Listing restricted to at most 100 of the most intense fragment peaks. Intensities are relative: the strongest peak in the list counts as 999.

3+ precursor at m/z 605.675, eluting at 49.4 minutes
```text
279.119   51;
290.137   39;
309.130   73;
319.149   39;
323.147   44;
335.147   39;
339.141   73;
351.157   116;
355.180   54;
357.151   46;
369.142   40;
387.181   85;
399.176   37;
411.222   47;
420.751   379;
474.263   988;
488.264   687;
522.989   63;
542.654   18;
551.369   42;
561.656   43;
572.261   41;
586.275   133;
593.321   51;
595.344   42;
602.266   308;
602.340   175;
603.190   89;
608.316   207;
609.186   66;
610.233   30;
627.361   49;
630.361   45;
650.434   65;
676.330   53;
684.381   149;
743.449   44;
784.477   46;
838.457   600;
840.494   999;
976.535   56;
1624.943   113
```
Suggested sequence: [Gln->pyro-Glu]-QFRVIGPGHPIRALVGD (99%)
PTMs: cyclisation to pyroglutamate on the N-terminus | Formula: C83H131N25O21 | Theoretical neutral mass: 1813.9951 Da | Share of listed intensity explained: 68% | Bonds covered: 9 of 16 | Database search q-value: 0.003 | Protein: Myelin-oligodendrocyte glycoprotein (Cadr_000022171, A0A5N4CT17) | Location: 56-72 | Taxon: Camelus dromedarius | Measured neutral mass: 1814.003 Da
Matched peaks: 840.494 [y8], 474.263 [y5], 488.264 [b9++], 838.457 [b8], 420.751 [y8++], 684.381 [b6], 1624.943 [b15], 650.434 [int. PIRALV], 593.321 [b11++], 627.361 [b5], 411.222 [b8-NH3++], 630.361 [y6], 743.449 [y7], 551.369 [int. PIRAL], 290.137 [y3]

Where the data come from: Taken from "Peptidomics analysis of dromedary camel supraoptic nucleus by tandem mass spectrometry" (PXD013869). Sampled organism(s): Camelus dromedarius. Recorded for this sample: run type: fraction series; material: supraoptic nucleus; setting: summer; extract: aqueous 2,5-dihydroxybenzoic acid extract, C18 HPLC fraction. Enzyme: none (no digestion step). Instrument = impact HD.